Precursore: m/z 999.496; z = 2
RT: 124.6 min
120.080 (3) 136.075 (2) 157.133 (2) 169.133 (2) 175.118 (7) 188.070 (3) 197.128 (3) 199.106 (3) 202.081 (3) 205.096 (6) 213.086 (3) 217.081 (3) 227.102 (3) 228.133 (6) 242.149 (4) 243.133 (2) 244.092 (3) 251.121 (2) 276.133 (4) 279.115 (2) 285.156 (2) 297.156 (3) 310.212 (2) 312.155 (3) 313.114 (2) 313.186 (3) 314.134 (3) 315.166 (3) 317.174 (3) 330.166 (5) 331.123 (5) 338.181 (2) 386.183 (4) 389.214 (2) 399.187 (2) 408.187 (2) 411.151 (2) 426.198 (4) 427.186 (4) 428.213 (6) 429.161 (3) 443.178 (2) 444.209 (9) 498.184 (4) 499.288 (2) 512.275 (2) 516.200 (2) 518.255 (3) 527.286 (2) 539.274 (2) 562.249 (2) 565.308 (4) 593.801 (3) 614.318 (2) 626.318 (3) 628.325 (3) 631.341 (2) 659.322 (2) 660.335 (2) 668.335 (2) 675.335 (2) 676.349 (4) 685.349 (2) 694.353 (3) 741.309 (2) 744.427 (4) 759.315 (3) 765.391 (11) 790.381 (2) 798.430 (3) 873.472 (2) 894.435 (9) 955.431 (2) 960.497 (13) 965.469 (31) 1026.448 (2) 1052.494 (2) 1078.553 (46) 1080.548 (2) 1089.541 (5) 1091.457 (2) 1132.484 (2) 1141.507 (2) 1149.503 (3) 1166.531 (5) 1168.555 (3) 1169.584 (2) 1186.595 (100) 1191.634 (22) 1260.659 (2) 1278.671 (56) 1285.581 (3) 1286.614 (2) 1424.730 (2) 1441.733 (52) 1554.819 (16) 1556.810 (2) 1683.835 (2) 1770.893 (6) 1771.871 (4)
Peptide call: AIQDVTGLEENDPVIQAW
Conf.: fairly confident
Alternative assignments: none in contention
Modified residues: none; Chemical formula: C88H136N22O31; Monoisotopic mass: 1996.9742 Da; Bond coverage: 9 of 17; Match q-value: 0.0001; Order not shown by the fragments: A1-Q3, E9-D12, P13-Q16
Fragment assignments: 157.133 [a2]; 205.096 [y1]; 276.133 [y2]; 313.186 [b3]; 386.183 [y3-H2O]; 428.213 [b4]; 499.288 [a5]; 527.286 [b5]; 628.325 [b6]; 685.349 [b7]; 798.430 [b8]; 1285.581 [b12]

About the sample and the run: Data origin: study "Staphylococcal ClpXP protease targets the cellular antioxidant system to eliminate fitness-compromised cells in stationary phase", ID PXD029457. The sample is from Staphylococcus aureus. Proteins were proteolysed with trypsin. The peptides were measured on Orbitrap Fusion Lumos.